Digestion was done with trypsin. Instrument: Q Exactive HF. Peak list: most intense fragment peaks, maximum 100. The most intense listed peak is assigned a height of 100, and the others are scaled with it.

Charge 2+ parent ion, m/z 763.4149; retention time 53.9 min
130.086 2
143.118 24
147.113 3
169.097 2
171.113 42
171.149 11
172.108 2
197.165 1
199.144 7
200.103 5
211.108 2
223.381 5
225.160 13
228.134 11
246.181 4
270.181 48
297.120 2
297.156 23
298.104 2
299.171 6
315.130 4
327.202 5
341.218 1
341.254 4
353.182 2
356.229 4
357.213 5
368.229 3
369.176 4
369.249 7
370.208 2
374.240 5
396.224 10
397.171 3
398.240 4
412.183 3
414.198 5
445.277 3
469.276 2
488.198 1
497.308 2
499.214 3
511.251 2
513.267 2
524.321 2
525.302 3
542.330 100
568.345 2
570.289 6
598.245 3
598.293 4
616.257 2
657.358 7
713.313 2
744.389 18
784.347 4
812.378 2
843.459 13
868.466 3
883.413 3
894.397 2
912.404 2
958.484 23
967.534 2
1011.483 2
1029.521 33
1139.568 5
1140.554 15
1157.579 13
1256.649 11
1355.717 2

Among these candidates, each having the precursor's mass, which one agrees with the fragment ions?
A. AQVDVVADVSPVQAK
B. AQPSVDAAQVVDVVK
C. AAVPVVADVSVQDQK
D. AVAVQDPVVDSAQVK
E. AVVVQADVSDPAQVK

Option E.

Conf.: 0.99
Peak assignments:
y1 147.113
y2 246.181
y3 374.240
y4 445.277
y5 542.330
y6 657.358
y7 744.389
y8 843.459
y9 958.484
y10 1029.521
y11 1157.579
y12 1256.649
y13 1355.717
b2 171.113
b3 270.181
b4 369.249
b5 497.308
b6 568.345
y1-NH3 130.086
y3-H2O 356.229
y3-NH3 357.213
y5-NH3 525.302
y11-H2O 1139.568
y11-NH3 1140.554
y11-H2O 2+ 570.289
a2 143.118
a4 341.254
PA internal 169.097
VV-CO internal 171.149
QA-CO internal 172.108
VV internal 199.144
QA internal 200.103
VQ internal 228.134
PAQ internal 297.156
VQA internal 299.171
QAD internal 315.130
VVQ internal 327.202
PAQV internal 396.224
VVQA internal 398.240
DPAQ internal 412.183
VQAD internal 414.198